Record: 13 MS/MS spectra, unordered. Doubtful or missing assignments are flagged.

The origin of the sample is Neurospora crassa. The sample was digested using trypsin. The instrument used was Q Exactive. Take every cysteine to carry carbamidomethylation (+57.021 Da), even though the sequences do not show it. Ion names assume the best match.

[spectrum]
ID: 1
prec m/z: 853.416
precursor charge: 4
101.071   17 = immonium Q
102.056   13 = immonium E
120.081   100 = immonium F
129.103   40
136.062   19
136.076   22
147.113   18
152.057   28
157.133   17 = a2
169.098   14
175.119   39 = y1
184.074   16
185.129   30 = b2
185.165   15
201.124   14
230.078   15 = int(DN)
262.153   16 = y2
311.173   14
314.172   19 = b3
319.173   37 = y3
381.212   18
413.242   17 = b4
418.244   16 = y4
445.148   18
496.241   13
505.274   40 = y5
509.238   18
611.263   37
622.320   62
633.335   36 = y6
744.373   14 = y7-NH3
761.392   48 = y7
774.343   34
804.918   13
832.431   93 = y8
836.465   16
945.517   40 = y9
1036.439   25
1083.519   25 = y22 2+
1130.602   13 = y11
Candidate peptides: {"LAEVLPS(ph)PTSGIPPGSSGGSFFDNALAQQSVGSR": 0.70, "LAEVLPSPTS(ph)GIPPGSSGGSFFDNALAQQSVGSR": 0.10, "LAEVLPSPT(ph)SGIPPGSSGGSFFDNALAQQSVGSR": 0.05, "something else": 0.15}

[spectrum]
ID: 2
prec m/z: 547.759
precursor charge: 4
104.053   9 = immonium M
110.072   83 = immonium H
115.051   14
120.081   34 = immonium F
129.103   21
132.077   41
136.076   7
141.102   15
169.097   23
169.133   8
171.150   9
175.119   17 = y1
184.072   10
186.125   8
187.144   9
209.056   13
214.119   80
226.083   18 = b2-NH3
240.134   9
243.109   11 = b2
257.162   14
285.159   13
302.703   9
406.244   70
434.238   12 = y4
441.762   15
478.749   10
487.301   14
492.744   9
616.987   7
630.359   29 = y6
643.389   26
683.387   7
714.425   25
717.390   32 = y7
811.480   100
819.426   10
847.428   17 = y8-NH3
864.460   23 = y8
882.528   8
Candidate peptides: {"NQPPRPGS(ph)AMAHFSPVGTTR": 0.90}
Share of listed intensity explained: 32%

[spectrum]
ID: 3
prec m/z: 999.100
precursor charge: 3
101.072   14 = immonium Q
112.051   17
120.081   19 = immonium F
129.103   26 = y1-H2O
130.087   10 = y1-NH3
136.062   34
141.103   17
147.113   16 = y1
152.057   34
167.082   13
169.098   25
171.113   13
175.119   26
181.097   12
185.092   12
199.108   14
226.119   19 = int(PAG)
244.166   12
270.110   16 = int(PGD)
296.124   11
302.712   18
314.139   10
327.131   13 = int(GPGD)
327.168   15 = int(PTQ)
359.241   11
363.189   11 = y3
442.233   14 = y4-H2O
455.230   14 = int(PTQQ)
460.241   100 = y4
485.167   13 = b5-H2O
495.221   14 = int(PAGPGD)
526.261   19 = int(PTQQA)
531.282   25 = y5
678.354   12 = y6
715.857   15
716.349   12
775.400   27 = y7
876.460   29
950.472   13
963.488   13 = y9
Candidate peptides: {"EGSNDSET(ph)PTQQAPAGPGDITSPFAPSEK": 0.45, "EGS(ph)NDSETPTQQAPAGPGDITSPFAPSEK": 0.20, "EGSNDS(ph)ETPTQQAPAGPGDITSPFAPSEK": 0.10, "EGSNDSETPT(ph)QQAPAGPGDITSPFAPSEK": 0.05, "something else": 0.20}

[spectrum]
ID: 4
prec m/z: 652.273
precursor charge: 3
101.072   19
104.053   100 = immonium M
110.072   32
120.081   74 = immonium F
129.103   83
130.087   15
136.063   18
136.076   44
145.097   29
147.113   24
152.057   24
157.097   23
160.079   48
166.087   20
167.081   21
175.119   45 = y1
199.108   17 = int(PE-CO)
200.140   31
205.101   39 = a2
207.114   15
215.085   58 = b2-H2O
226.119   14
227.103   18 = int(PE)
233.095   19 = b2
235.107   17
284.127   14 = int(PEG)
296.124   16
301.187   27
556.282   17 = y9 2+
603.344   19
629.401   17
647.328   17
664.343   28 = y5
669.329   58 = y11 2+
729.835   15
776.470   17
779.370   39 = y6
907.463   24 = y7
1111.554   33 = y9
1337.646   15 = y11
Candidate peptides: {"MTMSS(ph)PEGFKDENVFR": 0.65, "MTMS(ph)SPEGFKDENVFR": 0.20, "something else": 0.15}

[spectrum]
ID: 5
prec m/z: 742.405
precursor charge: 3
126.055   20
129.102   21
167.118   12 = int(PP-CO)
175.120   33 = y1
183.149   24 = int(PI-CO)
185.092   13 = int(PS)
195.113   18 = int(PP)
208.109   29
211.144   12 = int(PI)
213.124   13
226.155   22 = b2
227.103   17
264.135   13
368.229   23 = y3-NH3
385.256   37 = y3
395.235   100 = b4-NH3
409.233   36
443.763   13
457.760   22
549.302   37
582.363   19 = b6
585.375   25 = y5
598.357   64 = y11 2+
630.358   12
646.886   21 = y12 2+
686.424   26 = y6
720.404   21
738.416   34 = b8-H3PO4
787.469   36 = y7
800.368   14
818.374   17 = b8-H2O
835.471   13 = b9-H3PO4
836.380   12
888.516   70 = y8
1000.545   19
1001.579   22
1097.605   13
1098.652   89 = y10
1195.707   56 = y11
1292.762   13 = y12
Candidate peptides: {"KPSVVASS(ph)PPPPITTTSIPIR": 0.50, "KPSVVAS(ph)SPPPPITTTSIPIR": 0.45, "KPS(ph)VVASSPPPPITTTSIPIR": 0.05}

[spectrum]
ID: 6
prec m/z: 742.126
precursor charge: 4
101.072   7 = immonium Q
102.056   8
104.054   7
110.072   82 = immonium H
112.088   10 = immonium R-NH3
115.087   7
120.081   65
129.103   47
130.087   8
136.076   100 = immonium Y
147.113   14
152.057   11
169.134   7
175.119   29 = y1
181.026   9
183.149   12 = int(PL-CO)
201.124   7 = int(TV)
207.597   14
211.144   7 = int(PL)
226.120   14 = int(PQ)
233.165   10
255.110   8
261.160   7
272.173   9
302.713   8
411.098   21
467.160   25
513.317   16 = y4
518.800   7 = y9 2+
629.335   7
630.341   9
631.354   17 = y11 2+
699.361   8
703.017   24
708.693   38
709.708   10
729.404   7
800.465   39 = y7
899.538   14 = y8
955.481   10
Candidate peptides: {"(pyro)-QRSGYGQS(ph)PPLHHPVPQHVSTVPQLR": 0.45, "(pyro)-QRSGY(ph)GQSPPLHHPVPQHVSTVPQLR": 0.40, "(pyro)-QRS(ph)GYGQSPPLHHPVPQHVSTVPQLR": 0.05}

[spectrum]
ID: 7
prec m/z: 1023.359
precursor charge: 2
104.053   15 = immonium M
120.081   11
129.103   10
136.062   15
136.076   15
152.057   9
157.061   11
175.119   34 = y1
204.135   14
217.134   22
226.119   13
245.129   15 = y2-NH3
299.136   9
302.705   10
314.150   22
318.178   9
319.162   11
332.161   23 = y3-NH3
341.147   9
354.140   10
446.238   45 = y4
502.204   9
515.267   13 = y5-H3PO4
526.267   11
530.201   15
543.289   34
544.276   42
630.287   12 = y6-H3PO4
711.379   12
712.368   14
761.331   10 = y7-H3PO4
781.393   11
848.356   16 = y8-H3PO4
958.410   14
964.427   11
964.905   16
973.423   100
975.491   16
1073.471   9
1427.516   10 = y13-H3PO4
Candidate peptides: {"GSSSAMSMDDMSMDS(ph)PSSR": 0.90}
Share of listed intensity explained: 27%

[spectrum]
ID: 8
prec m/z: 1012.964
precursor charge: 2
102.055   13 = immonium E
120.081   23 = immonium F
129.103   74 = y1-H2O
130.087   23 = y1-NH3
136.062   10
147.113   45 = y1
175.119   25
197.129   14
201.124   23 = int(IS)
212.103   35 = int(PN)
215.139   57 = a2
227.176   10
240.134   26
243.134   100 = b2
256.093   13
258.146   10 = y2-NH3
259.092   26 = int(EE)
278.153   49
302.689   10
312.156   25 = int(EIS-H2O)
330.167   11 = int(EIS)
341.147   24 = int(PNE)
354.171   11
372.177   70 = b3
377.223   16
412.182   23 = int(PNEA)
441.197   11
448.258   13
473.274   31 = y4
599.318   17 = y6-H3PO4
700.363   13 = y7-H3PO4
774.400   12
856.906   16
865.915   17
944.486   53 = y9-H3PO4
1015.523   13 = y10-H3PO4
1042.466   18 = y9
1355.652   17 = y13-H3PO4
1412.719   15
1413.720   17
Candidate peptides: {"LEEISPNEAPFTGS(ph)PTQK": 0.98}
Share of listed intensity explained: 72%

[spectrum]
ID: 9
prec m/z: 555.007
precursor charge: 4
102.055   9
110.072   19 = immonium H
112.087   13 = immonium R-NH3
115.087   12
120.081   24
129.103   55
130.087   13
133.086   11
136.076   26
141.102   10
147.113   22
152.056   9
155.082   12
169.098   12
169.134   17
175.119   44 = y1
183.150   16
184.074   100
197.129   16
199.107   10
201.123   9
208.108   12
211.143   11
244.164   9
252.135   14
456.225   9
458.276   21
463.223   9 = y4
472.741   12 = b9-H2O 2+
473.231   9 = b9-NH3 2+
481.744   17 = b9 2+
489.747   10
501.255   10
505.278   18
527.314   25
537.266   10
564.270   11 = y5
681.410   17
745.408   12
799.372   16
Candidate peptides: {"ARPDHGLNTPATASS(ph)PTSNSR": 0.35, "ARPDHGLNT(ph)PATASSPTSNSR": 0.10, "ARPDHGLNTPATAS(ph)SPTSNSR": 0.10, "something else": 0.45}

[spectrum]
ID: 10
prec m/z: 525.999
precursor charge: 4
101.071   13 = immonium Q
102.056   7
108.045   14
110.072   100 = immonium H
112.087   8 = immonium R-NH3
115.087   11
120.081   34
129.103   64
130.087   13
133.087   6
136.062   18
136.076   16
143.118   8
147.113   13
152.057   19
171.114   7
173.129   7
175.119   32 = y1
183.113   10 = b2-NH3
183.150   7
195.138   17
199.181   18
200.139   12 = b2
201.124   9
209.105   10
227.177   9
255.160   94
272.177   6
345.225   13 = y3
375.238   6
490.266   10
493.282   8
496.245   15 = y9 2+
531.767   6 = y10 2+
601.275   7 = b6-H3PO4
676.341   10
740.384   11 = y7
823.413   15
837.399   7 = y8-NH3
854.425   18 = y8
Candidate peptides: {"KASMNS(ph)IQVAHNSNGHGLR": 0.45, "KAS(ph)MNSIQVAHNSNGHGLR": 0.40}

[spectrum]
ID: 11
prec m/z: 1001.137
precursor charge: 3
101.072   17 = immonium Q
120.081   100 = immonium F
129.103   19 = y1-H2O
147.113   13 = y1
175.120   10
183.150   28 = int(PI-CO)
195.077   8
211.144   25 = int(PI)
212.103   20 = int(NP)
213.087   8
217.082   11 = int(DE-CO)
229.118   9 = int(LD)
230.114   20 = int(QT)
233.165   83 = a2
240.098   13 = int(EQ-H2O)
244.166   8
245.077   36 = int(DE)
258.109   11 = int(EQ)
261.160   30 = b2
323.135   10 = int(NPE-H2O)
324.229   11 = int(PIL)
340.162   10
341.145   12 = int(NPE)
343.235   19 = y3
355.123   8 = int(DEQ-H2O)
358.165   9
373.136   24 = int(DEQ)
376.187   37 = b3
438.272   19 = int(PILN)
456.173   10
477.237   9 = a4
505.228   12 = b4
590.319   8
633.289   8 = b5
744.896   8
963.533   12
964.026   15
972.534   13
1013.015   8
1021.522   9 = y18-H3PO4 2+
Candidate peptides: {"FLDEQTQPILNPETEKTS(ph)RPSS(ph)PVK": 0.25, "FLDEQTQPILNPETEKTSRPS(ph)S(ph)PVK": 0.20, "FLDEQTQPILNPETEKT(ph)SRPSS(ph)PVK": 0.15, "FLDEQTQPILNPET(ph)EKTSRPSS(ph)PVK": 0.10, "something else": 0.30}

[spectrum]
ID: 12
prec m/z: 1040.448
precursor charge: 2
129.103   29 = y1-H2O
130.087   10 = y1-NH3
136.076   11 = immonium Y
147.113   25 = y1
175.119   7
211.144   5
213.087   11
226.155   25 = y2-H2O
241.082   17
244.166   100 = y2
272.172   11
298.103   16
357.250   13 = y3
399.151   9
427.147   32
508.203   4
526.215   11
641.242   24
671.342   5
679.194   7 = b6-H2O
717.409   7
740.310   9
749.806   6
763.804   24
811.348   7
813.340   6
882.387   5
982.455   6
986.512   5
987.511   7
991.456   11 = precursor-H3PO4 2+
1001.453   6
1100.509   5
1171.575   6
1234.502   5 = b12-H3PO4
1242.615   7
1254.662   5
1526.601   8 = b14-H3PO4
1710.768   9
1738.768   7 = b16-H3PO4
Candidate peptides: {"S(ph)EGEVDVAAVS(ph)QYEVLPK": 0.90}
Share of listed intensity explained: 48%

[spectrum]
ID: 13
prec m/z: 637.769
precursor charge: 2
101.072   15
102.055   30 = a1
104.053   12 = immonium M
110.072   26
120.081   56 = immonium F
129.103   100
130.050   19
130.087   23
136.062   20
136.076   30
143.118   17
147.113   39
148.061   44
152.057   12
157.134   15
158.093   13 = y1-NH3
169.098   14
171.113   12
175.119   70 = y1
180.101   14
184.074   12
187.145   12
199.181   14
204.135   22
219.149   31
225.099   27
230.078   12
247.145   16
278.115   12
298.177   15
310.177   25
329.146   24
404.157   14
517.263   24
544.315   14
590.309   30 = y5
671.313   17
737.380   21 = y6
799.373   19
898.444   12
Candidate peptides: {"EPS(ph)GSFGNMLR": 0.55, "EPSGS(ph)FGNMLR": 0.35}